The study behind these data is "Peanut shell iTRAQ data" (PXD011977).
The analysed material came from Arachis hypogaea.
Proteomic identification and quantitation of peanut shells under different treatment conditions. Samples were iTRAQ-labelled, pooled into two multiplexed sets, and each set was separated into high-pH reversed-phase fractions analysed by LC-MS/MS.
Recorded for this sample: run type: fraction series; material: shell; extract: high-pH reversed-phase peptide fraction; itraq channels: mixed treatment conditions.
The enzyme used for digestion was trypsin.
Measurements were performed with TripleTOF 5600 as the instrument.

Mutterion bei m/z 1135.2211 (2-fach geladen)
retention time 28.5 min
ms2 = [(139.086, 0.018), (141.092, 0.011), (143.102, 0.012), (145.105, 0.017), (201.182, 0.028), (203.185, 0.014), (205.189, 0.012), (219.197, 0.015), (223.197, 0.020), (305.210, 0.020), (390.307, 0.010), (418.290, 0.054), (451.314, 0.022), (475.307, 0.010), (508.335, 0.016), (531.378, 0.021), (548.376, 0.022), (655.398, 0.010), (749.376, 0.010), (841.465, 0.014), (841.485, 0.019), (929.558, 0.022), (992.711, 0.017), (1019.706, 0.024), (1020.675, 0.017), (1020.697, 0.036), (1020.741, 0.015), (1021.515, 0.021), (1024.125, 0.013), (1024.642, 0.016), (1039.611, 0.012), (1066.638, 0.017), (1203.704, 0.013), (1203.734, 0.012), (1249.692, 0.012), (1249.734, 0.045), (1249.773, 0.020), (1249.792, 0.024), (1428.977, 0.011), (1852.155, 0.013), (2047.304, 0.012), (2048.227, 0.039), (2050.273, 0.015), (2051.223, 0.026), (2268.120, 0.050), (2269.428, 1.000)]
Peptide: [+304.2054]-ILGK[+304.2054]PIVVGEFGK[+304.2054] (highly likely)
Modifications: an iTRAQ 8-plex tag on the N-terminus, an iTRAQ 8-plex tag on K4 and an iTRAQ 8-plex tag on K13
Elemental formula: C86[13C]21H181N24[15N]3O25
Calculated mass: 2268.4338 Da
Matched intensity: 68%
Backbone bonds with an ion: 8 of 12
Marked peaks:
mz,ion
451.314,y1
508.335,y2
655.398,y3
841.465,y5
1039.611,y7
1249.734,y9
1852.155,y12
418.290,b1
531.378,b2
1020.697,b4
1428.977,b8
2269.428,parent
305.210,intact tag